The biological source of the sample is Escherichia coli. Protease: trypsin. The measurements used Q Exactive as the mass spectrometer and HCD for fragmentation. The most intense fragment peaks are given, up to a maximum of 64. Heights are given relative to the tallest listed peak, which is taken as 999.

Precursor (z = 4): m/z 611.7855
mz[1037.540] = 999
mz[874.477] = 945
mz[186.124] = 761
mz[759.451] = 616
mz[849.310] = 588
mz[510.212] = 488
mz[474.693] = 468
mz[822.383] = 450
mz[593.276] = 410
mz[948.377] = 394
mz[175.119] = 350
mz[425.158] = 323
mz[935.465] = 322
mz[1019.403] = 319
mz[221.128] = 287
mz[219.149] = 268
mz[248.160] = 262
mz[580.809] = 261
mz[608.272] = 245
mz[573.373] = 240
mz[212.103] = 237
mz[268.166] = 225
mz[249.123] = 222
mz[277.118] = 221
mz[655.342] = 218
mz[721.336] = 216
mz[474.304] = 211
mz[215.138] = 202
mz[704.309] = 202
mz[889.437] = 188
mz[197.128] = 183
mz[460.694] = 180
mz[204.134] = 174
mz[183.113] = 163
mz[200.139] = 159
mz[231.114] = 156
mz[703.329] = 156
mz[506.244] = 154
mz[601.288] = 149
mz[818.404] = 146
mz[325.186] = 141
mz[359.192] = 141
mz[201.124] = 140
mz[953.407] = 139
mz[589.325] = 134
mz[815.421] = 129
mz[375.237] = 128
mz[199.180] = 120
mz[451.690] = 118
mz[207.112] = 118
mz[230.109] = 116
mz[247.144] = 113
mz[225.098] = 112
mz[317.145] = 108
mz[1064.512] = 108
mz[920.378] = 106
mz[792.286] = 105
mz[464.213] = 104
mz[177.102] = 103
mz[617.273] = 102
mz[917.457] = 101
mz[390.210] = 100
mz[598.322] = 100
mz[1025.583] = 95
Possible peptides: {"SHHEDADGVALTFELTQSEETK": 0.99}
Modified residues: none
Monoisotopic mass: 2443.1139 Da
Matched intensity: 37%
Bond coverage: 13 of 21
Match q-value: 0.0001
From protein: Putative glucose-6-phosphate 1-epimerase (yeaD, P39173)
Species: Escherichia coli
Order not shown by the fragments: S1-H2, H3-D7, L11-T12, T21-K22
Annotation:
- b8, 849.310
- b10 2+, 510.212
- b9 2+, 474.693
- y7, 822.383
- y5, 593.276
- b9, 948.377
- b8 2+, 425.158
- y8, 935.465
- y2, 248.160
- b12-H2O 2+, 608.272
- y6, 721.336
- y6-NH3, 704.309
- y6-H2O, 703.329
- y4, 506.244
- y15-NH3 2+, 818.404
- y3-H2O, 359.192
- b2, 225.098
- TQS internal, 317.145
- y9, 1064.512
- a9, 920.378
- b7, 792.286
- b12 2+, 617.273
- y8-H2O, 917.457